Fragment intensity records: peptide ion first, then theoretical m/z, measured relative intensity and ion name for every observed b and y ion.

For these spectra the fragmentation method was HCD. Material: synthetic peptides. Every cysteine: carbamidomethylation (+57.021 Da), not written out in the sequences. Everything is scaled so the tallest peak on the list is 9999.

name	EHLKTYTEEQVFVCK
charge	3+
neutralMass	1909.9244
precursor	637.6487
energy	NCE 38
• [136.075:4099] Imm-Y
• [147.113:1899] y1
• [267.109:4399] b2
• [307.143:9999] y2
• [380.193:2500] b3
• [406.212:3000] y3
• [437.227:100] b7^2+
• [501.748:200] b8^2+
• [508.288:400] b4
• [553.280:4199] y4
• [566.269:300] b9^2+
• [609.336:400] b5
• [630.299:400] b10^2+
• [652.349:1700] y5
• [772.399:300] b6
• [780.407:400] y6
• [873.446:300] b7
• [909.450:400] y7
• [1002.489:300] b8
• [1038.492:300] y8
• [1131.532:400] b9
• [1259.590:200] b10
$$$$

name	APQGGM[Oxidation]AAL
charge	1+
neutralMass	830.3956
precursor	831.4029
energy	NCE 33
• [132.102:200] y1
• [169.097:3200] b2
• [203.139:500] y2
• [274.176:500] y3
• [297.156:3401] b3
• [354.177:4599] b4
• [411.199:5497] b5
• [421.212:700] y4
• [535.254:800] y6
• [558.234:9901] b6
• [629.271:9999] b7
• [663.313:1000] y7
• [700.308:5698] b8
• [760.366:6298] y8
$$$$

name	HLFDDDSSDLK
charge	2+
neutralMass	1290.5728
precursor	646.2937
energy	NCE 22
• [251.150:6664] b2
• [260.197:3332] y2
• [1032.391:3332] b9
• [1041.437:9999] y9
• [1154.521:3332] y10
$$$$

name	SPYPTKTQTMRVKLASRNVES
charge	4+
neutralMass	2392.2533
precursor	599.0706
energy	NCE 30
• [106.050:1000] y1
• [185.092:2300] b2
• [348.155:1100] b3
• [568.315:300] b15^3+
• [573.977:200] y15^3+
• [616.676:400] y16^3+
• [650.358:700] y17^3+
• [682.709:9999] y18^3+
• [687.374:200] b18^3+
• [691.337:300] y6
• [695.385:300] y12^2+
• [720.397:300] b19^3+
• [737.063:3899] y19^3+
• [745.909:500] y13^2+
• [759.909:200] b13^2+
• [763.411:1400] b20^3+
• [769.414:400] y20^3+
• [809.938:300] y14^2+
• [860.462:600] y15^2+
• [875.458:200] y8
• [924.510:300] y16^2+
• [975.033:300] y17^2+
$$$$

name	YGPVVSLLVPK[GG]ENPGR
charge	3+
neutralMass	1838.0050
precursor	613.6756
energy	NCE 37
• [175.119:500] y1
• [221.092:200] b2
• [318.145:200] b3
• [329.193:1300] y3
• [407.712:200] y6^2+
• [417.213:300] b4
• [443.236:1200] y4
• [456.238:7900] y7^2+
• [505.773:400] y8^2+
• [516.282:300] b5
• [572.279:1800] y5
• [603.314:200] b6
• [716.398:400] b7
• [814.417:1700] y6
• [829.482:200] b8
• [911.469:9999] y7
• [1010.538:1300] y8
• [1123.622:800] y9
• [1236.706:200] y10
• [1323.738:500] y11
• [1422.806:100] y12
$$$$

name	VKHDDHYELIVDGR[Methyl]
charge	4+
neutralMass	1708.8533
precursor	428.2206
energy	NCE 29
• [189.135:1000] y1
• [228.171:600] b2
• [230.629:900] y4^2+
• [246.156:6401] y2
• [342.154:100] b8^3+
• [361.183:9999] y3
• [366.675:200] b6^2+
• [448.206:1000] b7^2+
• [460.251:6000] y4
• [512.728:7402] b8^2+
• [569.270:9701] b9^2+
• [573.336:300] y5
• [595.283:200] b5
• [625.812:1500] b10^2+
• [732.342:300] b6
• [1024.448:800] b8
• [1137.532:700] b9
$$$$

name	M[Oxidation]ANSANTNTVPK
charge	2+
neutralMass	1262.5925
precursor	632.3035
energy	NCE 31
• [147.113:600] y1
• [219.080:4299] b2
• [244.166:9999] y2
• [333.123:1400] b3
• [343.234:700] y3
• [420.155:500] b4
• [444.282:300] y4
• [491.192:200] b5
• [558.325:400] y5
• [605.235:200] b6
• [659.372:700] y6
• [706.282:200] b7
• [773.415:1899] y7
• [820.325:200] b8
• [844.452:1700] y8
• [921.373:300] b9
• [931.484:2700] y9
• [1020.441:200] b10
• [1045.527:3200] y10
• [1116.564:800] y11
$$$$

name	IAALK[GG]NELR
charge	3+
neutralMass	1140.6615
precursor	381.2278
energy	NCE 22
• [175.119:1000] y1
• [185.128:4199] b2
• [256.166:1400] b3
• [266.148:100] y4^2+
• [288.203:2700] y2
• [306.197:300] b5^2+
• [369.250:300] b4
• [387.217:2600] y5^2+
• [417.246:1400] y3
• [443.759:4699] y6^2+
• [479.277:9101] y7^2+
• [514.796:9999] y8^2+
• [531.289:4699] y4
• [611.388:100] b5
• [773.426:2199] y5
• [854.473:200] b7
• [886.510:500] y6
$$$$

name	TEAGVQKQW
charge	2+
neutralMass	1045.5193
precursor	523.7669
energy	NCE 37
• [205.097:1500] y1
• [231.098:9999] b2
• [302.135:900] b3
• [333.156:1300] y2
• [359.156:900] b4
• [458.225:300] b5
• [461.251:2400] y3
• [586.283:100] b6
• [589.309:1200] y4
• [688.378:300] y5
• [714.378:200] b7
• [745.399:900] y6
• [816.436:1600] y7
• [842.437:700] b8
$$$$

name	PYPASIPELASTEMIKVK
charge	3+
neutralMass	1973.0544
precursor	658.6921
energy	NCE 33
• [147.113:1999] y1
• [246.181:1000] y2
• [261.123:4799] b2
• [374.276:1899] y3
• [424.749:400] y7^2+
• [429.213:900] b4
• [468.265:800] y8^2+
• [487.360:900] y4
• [503.784:700] y9^2+
• [516.245:800] b5
• [560.326:500] y10^2+
• [618.401:1400] y5
• [629.329:1899] b6
• [673.373:6098] y12^2+
• [729.915:700] y13^2+
• [747.443:1400] y6
• [773.431:900] y14^2+
• [808.950:900] y15^2+
• [848.491:2099] y7
• [855.425:2199] b8
• [857.476:3300] y16^2+
• [935.523:4199] y8
• [939.008:400] y17^2+
• [1006.560:3000] y9
• [1119.644:1500] y10
• [1248.687:800] y11
• [1345.740:9999] y12
• [1458.824:300] y13
$$$$